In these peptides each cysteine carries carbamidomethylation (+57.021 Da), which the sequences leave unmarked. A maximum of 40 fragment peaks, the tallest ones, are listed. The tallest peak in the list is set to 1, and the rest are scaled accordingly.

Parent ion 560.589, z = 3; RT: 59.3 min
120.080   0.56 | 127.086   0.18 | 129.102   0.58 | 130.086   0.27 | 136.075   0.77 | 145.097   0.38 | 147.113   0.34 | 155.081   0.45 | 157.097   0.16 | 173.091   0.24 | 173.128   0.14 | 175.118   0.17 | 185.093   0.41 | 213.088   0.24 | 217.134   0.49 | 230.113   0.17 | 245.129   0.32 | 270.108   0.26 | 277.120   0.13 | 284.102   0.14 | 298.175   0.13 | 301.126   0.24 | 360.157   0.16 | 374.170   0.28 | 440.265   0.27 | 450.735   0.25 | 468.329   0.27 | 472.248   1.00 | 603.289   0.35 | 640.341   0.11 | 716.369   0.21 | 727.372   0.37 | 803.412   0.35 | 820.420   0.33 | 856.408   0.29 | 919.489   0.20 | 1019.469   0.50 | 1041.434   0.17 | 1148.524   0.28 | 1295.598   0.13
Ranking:
1) ATDPFEYESAEHGVK (prob. 0.99)
Modified residues: none | Chemical formula: C74H106N18O27 | Monoisotopic mass: 1678.7475 Da | Explained intensity: 65% | Bonds covered: 9 of 14 | Neutral mass: 1678.745 Da
Fragment annotation:
120.080 imm. F
129.102 y1-18
130.086 y1-17
136.075 imm. Y
145.097 a2
147.113 y1
155.081 b2-18
157.097 int(GV)
173.091 b2
185.093 int(DP-28)
213.088 int(DP)
217.134 int(PF-28)
245.129 int(PF)
270.108 b3-18
277.120 int(FE)
360.157 int(DPF)
374.170 int(PFE)
440.265 y4
640.341 y6
727.372 y7
856.408 y8
1019.469 y9
1148.524 y10
1295.598 y11

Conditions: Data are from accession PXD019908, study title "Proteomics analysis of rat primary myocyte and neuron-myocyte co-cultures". Sample species: Rattus norvegicus. Proteolytic enzyme: trypsin. The peptides were measured on Q Exactive.